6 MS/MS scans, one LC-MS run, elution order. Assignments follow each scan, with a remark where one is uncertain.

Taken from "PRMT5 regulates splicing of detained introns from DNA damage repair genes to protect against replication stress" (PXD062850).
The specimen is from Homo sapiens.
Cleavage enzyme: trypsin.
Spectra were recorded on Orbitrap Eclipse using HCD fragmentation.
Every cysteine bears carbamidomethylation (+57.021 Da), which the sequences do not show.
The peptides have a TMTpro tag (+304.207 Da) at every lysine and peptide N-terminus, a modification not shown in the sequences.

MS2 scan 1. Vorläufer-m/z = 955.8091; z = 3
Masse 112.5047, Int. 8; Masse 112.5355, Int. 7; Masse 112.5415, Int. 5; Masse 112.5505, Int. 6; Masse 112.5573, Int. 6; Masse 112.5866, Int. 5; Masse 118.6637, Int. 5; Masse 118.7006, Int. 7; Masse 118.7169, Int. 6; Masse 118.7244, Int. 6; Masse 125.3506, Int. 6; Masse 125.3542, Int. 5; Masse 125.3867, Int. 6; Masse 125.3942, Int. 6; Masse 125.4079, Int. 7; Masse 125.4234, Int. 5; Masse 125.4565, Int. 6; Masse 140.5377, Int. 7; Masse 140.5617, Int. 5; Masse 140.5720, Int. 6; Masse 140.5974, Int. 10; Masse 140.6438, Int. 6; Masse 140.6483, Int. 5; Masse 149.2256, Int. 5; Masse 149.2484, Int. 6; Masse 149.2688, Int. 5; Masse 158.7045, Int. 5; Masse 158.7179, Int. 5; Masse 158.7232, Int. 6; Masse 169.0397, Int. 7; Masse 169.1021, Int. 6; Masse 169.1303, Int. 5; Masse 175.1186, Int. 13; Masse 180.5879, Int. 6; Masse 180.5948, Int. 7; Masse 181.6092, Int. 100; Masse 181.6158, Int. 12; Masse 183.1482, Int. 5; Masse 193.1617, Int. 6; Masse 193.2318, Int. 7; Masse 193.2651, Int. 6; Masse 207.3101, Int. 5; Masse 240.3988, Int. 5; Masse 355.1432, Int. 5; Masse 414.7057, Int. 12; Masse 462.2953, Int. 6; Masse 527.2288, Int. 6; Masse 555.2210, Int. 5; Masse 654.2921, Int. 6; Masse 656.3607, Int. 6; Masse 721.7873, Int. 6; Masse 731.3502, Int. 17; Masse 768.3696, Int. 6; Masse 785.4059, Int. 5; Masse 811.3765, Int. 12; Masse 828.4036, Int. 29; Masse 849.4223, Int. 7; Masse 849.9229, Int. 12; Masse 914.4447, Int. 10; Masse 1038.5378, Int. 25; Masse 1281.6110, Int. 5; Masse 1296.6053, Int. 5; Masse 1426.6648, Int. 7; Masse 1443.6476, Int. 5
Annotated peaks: 175.1186 = y1; 731.3502 = y6; 828.4036 = y7; 414.7057 = y7++; 1038.5378 = y9; 462.2953 = b3++; 849.4223 = b9++; 811.3765 = y7-NH3; 355.1432 = internal-PPC; 555.2210 = internal-PPCEA; 654.2921 = internal-PPCEAV; 849.9229 = b9++ isotope
Call: AKDEEEEEEEPLPPCEAVR at M+1 - 90%
Formula: C109[13C]14H196N26[15N]4O45S; Explained intensity: 27%; Cleavages seen: 6 of 18

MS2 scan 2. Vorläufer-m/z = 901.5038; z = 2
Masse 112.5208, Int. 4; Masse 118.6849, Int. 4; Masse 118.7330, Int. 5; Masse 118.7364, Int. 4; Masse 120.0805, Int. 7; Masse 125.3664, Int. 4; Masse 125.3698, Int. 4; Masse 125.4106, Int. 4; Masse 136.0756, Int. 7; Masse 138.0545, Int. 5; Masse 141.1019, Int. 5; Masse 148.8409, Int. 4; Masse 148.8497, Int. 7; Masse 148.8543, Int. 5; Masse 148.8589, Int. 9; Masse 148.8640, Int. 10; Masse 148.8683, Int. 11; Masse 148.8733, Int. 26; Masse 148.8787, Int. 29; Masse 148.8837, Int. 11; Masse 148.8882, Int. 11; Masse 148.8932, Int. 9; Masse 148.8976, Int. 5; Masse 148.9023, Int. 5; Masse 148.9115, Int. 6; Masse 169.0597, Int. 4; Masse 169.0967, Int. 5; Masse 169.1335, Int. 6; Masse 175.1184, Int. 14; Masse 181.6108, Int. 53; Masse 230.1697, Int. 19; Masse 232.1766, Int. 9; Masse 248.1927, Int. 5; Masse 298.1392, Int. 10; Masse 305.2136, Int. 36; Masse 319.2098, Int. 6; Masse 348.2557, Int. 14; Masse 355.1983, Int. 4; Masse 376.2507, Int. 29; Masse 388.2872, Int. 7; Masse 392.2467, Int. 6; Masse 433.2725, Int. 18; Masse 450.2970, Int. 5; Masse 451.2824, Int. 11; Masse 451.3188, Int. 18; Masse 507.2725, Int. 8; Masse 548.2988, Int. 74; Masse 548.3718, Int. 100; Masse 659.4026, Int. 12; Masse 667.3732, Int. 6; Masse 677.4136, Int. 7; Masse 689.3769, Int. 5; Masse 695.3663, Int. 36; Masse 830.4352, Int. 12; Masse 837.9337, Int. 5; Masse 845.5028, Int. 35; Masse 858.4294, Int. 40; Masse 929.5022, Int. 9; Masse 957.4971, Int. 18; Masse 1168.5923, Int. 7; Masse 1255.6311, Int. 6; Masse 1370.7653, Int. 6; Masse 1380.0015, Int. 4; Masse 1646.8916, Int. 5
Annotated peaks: 451.3188 = y1; 548.3718 = y2; 677.4136 = y3; 845.5028 = y5; 376.2507 = b1; 433.2725 = b2; 548.2988 = b3; 695.3663 = b4; 858.4294 = b5; 957.4971 = b6; 659.4026 = y3-H2O; 348.2557 = a1; 667.3732 = a4; 830.4352 = a5; 929.5022 = a6; 141.1019 = internal-PA-CO; 169.0967 = internal-PA; 298.1392 = internal-PAE; 120.0805 = immonium F; 136.0756 = immonium Y; 305.2136 = cleaved tag
Call: AGN[Deamidated]FYVPAEPK - 99%
Formula: C72[13C]14H130N14[15N]4O23; Explained intensity: 57%; Cleavages seen: 9 of 10

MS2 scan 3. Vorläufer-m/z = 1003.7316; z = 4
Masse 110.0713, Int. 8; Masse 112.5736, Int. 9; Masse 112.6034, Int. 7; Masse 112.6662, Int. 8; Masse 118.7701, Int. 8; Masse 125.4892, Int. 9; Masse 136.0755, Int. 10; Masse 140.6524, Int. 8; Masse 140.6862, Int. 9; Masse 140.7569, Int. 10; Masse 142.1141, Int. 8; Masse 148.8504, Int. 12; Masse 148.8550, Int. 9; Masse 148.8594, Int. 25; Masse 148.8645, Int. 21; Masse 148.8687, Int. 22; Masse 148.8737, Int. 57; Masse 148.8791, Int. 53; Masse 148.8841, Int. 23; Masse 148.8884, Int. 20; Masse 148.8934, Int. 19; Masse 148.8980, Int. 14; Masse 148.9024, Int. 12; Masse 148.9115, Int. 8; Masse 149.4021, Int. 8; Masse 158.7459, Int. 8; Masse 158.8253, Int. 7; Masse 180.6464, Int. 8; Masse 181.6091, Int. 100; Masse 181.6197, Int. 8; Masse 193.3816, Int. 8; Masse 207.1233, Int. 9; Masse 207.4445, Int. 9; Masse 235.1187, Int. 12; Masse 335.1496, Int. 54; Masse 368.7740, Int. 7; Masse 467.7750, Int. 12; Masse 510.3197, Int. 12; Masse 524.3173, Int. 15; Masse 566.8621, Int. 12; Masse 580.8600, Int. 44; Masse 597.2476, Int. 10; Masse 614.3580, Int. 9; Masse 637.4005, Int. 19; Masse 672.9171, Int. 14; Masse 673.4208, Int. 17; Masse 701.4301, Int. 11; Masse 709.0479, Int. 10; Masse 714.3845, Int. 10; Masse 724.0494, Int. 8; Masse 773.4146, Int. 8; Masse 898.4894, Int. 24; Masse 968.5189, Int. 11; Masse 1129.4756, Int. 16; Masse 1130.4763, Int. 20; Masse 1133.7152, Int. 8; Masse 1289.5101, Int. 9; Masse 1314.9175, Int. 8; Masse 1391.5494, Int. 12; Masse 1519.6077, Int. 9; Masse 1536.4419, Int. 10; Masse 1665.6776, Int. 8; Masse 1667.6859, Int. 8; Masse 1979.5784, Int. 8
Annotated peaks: 335.1496 = y2; 597.2476 = y4; 1129.4756 = y9; 1289.5101 = y10; 1665.6776 = y13; 467.7750 = b6++; 524.3173 = b7++; 580.8600 = b8++; 637.4005 = b9++; 672.9171 = b10++; 701.4301 = b11++; 110.0713 = immonium H; 136.0755 = immonium Y; 673.4208 = b10++ isotope; 1130.4763 = y9 isotope
Call: RPYGVGLLIAGYDDM[Oxidation]GPHIFQTCPSANYFDCR at M+1 - 90%
Formula: C172[13C]7H265N45[15N]2O52S3; Explained intensity: 27%; Cleavages seen: 11 of 31

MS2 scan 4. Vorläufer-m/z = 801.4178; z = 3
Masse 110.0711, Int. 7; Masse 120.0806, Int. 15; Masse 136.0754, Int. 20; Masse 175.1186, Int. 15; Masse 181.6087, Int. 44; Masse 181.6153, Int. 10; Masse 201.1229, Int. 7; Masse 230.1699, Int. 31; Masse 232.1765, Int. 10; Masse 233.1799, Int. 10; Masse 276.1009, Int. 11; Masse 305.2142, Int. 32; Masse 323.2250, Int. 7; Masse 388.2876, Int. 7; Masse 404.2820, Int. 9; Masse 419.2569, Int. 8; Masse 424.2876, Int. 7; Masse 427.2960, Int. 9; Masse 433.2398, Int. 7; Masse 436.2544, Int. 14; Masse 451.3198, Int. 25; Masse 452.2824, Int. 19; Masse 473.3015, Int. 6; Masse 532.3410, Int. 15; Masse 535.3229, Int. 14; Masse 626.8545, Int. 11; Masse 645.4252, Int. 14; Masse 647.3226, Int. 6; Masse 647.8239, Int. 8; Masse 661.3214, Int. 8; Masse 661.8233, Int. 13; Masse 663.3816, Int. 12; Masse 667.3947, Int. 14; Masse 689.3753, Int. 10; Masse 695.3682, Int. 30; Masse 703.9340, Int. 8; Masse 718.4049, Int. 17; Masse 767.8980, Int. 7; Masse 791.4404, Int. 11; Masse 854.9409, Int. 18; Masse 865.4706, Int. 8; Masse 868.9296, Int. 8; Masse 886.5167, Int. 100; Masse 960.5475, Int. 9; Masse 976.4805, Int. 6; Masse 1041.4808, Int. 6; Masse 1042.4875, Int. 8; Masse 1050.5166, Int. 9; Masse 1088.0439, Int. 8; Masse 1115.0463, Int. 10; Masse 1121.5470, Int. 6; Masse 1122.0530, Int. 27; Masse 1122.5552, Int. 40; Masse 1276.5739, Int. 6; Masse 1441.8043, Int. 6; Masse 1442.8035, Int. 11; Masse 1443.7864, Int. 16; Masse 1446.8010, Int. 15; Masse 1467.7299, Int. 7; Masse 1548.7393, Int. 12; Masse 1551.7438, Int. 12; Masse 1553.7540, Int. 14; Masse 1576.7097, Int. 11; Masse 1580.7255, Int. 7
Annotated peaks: 451.3198 = y1; 667.3947 = y3; 452.2824 = b1; 695.3682 = b3; 865.4706 = b5; 424.2876 = a1; 120.0806 = immonium F; 136.0754 = immonium Y; 305.2142 = cleaved tag
Call: FQDLGAAYEVLSDSEK and a sodium ion in place of a proton (+21.982 Da), position not fixed by the fragments - 40%

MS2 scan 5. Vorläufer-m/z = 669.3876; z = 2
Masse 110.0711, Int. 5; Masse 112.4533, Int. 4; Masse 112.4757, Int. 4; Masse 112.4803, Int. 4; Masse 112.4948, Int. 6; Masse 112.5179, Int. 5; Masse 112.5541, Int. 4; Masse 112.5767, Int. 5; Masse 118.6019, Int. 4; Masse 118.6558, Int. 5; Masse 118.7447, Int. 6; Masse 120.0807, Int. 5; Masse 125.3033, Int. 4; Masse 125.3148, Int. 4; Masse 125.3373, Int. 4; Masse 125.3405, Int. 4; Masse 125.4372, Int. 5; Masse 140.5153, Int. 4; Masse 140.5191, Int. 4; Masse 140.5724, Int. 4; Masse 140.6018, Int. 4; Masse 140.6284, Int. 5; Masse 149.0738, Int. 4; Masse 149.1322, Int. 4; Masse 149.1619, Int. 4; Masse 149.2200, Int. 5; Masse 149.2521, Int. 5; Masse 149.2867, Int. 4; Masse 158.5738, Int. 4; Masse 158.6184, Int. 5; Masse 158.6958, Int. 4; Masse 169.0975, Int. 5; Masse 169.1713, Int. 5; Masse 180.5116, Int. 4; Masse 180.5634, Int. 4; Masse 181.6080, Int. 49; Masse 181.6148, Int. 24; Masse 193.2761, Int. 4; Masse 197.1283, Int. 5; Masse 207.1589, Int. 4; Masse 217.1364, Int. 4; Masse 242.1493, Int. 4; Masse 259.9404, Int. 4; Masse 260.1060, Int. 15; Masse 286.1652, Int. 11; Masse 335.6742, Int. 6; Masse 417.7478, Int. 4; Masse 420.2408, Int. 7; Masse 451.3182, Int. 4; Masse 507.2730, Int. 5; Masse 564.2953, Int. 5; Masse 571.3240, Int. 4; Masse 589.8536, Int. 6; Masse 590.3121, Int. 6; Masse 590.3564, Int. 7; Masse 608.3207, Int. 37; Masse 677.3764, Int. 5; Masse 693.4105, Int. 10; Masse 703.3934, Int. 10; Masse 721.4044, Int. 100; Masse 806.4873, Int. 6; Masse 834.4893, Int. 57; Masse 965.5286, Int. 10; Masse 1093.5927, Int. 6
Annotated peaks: 420.2408 = b1; 507.2730 = b2; 608.3207 = b3; 721.4044 = b4; 834.4893 = b5; 965.5286 = b6; 1093.5927 = b7; 590.3121 = b3-H2O; 703.3934 = b4-H2O; 693.4105 = a4; 242.1493 = internal-QL; 260.1060 = internal-MQ
Call: DSTLIMQLL - 99%
Formula: C53[13C]7H105N11[15N]2O18S; Explained intensity: 46%; Cleavages seen: 7 of 8; Peptide ends: one end was not made by the enzyme

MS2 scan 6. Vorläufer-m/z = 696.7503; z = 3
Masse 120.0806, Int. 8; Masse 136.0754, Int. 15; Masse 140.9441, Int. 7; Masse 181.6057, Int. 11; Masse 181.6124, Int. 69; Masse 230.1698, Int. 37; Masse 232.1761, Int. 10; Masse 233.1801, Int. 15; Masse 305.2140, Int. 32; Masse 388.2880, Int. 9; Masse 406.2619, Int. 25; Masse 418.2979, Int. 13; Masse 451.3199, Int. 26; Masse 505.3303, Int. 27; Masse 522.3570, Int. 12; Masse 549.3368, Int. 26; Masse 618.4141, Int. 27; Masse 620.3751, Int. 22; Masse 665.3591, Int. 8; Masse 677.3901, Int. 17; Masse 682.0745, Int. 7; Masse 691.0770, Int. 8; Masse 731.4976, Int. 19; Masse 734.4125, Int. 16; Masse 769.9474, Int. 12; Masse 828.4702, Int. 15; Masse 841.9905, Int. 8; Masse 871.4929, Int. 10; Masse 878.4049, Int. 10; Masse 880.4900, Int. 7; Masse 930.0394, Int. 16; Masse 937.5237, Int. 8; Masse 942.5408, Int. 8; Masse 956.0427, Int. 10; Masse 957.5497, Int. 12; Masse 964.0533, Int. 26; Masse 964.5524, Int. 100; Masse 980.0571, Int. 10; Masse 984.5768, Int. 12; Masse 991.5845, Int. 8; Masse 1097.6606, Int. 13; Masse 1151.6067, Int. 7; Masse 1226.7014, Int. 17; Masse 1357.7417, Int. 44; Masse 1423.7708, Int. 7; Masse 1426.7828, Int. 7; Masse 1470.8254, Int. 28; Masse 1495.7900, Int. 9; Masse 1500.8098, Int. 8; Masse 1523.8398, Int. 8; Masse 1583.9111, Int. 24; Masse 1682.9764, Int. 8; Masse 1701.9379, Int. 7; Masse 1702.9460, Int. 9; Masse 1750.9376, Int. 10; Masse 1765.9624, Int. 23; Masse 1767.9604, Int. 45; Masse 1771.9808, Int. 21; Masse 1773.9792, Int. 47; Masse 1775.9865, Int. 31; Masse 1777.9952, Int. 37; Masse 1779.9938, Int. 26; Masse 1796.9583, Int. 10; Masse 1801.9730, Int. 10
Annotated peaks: none
Call: no reliable match